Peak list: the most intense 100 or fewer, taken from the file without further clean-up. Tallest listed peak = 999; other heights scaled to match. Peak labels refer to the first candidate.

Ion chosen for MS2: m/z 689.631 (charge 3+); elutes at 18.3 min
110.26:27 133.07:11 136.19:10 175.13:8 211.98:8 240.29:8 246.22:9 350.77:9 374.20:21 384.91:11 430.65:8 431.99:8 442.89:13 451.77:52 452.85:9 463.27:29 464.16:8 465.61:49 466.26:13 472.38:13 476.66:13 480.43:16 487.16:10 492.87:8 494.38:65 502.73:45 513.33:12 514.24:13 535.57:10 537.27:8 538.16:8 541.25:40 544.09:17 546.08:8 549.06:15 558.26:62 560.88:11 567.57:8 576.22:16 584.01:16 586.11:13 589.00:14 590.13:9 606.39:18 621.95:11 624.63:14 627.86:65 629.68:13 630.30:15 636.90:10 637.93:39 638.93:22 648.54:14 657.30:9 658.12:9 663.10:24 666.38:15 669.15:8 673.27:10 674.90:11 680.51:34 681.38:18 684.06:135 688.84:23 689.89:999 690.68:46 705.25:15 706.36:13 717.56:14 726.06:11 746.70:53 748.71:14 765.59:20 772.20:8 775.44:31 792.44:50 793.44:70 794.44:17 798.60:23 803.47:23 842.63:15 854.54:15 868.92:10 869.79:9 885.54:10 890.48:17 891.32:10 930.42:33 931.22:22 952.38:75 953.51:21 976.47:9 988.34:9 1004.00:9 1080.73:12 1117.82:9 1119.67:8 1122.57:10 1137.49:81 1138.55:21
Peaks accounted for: 136.19 [Y immonium] | 175.13 [y1] | 246.22 [y2] | 463.27 [y4] | 464.16 [y4 iso1] | 465.61 [b8(2+)] | 472.38 [b4] | 494.38 [b9(2+)] | 627.86 [y16(3+)] | 630.30 [b6] | 637.93 [y11(2+)] | 705.25 [y6] | 746.70 [b13(2+)] | 792.44 [y7] | 793.44 [b7] | 794.44 [b7 iso1] | 798.60 [y14(2+)] | 930.42 [b8] | 931.22 [b8 iso1] | 952.38 [y8] | 953.51 [y8 iso1] | 1137.49 [y10] | 1138.55 [y10 iso1]
Likeliest peptide: ADREGTYHGQC(+57.02)SELC(+57.02)GAR, 99%
Cleavages seen: 13 of 17
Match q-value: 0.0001
Protein match: Cytochrome c oxidase subunit 2 (Mchl_3587, B7KVJ9)
Protein positions: 222-239
Protein's organism: Methylorubrum extorquens
Neutral mass: 2065.871 Da

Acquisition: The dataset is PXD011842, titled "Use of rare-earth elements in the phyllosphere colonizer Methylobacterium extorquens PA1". Species: Methylorubrum extorquens PA1. Sample details: strain: PA1; material: bacterial cells; setting: in planta (Arabidopsis thaliana phyllosphere). The proteins had been digested by trypsin. Fragmentation was carried out by HCD, with Orbitrap Fusion as the instrument. Fragments were measured at unit resolution, so match them within 0.5 m/z.